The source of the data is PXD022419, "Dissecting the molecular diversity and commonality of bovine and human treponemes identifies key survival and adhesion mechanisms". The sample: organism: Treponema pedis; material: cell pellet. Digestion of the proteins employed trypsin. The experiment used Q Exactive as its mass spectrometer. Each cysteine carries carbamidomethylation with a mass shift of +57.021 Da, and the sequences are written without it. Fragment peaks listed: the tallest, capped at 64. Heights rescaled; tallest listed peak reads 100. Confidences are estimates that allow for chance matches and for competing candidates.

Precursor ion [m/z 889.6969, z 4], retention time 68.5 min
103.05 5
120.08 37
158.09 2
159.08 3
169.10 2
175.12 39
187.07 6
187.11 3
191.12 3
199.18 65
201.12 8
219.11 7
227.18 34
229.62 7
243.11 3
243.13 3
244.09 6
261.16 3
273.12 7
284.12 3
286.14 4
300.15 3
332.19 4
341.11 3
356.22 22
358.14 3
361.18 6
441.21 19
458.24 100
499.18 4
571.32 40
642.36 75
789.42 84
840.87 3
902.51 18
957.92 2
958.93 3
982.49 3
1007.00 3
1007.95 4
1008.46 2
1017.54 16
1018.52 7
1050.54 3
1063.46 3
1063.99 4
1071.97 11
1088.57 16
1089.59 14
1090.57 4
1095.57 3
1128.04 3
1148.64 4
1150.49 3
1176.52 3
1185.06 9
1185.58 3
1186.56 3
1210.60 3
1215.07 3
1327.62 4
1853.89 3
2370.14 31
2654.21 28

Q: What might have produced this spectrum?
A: LIEVGAFDHLDKIDATDASNQDVADLFAIPADR (confident, 99%)

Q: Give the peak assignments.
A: 175.12 is y1 +R, 361.18 is y3 +AD, 458.24 is y4 +P, 229.62 is y4 2+, 571.32 is y5 +I, 642.36 is y6 +A, 789.42 is y7 +F, 902.51 is y8 +L, 1017.54 is y9 +D, 1088.57 is y10 +A, 227.18 is b2 +LI, 356.22 is b3 +E, 982.49 is b9, 1095.57 is b10 +L, 1210.60 is b11 +D, 1853.89 is b17, 1185.06 is b22 2+, 2654.21 is b25 +VAD, 1327.62 is b25 2+, 158.09 is y1-NH3, 273.12 is y2-NH3, 441.21 is y4-NH3, 199.18 is a2, 159.08 is int(AS), 169.10 is int(PA), 187.07 is int(DA), 191.12 is int(AF-CO), 219.11 is int(AF), 243.11 is int(NQ), 243.13 is int(IE), 244.09 is int(QD), 261.16 is int(LF), 284.12 is int(PAD), 286.14 is int(EVG), 300.15 is int(IDA), 332.19 is int(LFA), 358.14 is int(NQD), 120.08 is imm F

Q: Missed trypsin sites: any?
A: Missed sites: 1, after K12.

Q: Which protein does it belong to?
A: Family 1 extracellular solute-binding protein (TPE_2451, S5ZWW4, Treponema pedis), residues 68 to 100.

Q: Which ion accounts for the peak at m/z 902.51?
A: The ion at m/z 902.51 is y8, corresponding to the last 8 residues (LFAIPADR), charge 1+.

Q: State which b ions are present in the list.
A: b2, b3, b9, b10, b11, b17, b22 and b25.